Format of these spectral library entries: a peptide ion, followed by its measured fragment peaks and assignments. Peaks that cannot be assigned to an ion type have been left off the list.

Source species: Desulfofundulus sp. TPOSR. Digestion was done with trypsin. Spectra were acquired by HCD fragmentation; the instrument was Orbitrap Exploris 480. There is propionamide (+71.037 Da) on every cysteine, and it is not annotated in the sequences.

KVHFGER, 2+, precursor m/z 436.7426
1) 101.107,6 (a1)
2) 110.072,39 (imm. H)
3) 112.088,5 (imm. R-17)
4) 175.121,23 (y1)
5) 210.162,5 (b2-18)
6) 228.174,4 (b2)
7) 237.135,6 (int VH)
8) 323.160,100 (y5(2+))
9) 347.222,7 (b3-18)
10) 361.185,18 (y3)
11) 365.230,4 (b3)
12) 372.694,14 (y6(2+))
13) 428.230,8 (parent-17(2+))
14) 490.236,5 (y4-18)
15) 508.254,64 (y4)
16) 645.317,90 (y5)
17) 744.383,34 (y6)
Match confidence: very strong, 98%

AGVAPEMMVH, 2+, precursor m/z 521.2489
1) 110.072,16 (imm. H)
2) 129.067,12 (b2)
3) 156.077,43 (y1)
4) 200.140,11 (a3)
5) 228.135,100 (b3)
6) 255.148,22 (y2)
7) 271.178,10 (a4)
8) 299.172,16 (b4)
9) 358.145,29 (int PEM)
10) 372.167,64 (y6(2+))
11) 386.186,13 (y3)
12) 407.687,14 (y7(2+))
13) 489.187,37 (int PEMM)
14) 517.227,23 (y4)
15) 588.258,29 (int PEMMV)
16) 646.276,16 (y5)
17) 743.324,84 (y6)
18) 814.360,24 (y7)
Match confidence: very strong, 99%

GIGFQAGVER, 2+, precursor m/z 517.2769
1) 101.071,14 (imm. Q)
2) 120.081,22 (imm. F)
3) 143.118,81 (a2)
4) 171.113,20 (b2)
5) 175.120,18 (y1)
6) 177.103,18 (int GF-28)
7) 200.141,5 (a3)
8) 205.098,5 (int GF)
9) 228.135,19 (b3)
10) 276.136,4 (int FQ)
11) 304.163,5 (y2)
12) 321.174,6 (y6-18(2+))
13) 330.180,4 (y6(2+))
14) 333.157,7 (int GFQ)
15) 423.216,3 (y8-18(2+))
16) 460.253,37 (y4)
17) 508.274,10 (parent-18(2+))
18) 531.290,60 (y5)
19) 641.338,4 (y6-18)
20) 642.323,13 (y6-17)
21) 659.349,58 (y6)
22) 806.423,15 (y7)
23) 863.441,100 (y8)
Match confidence: very strong, 99%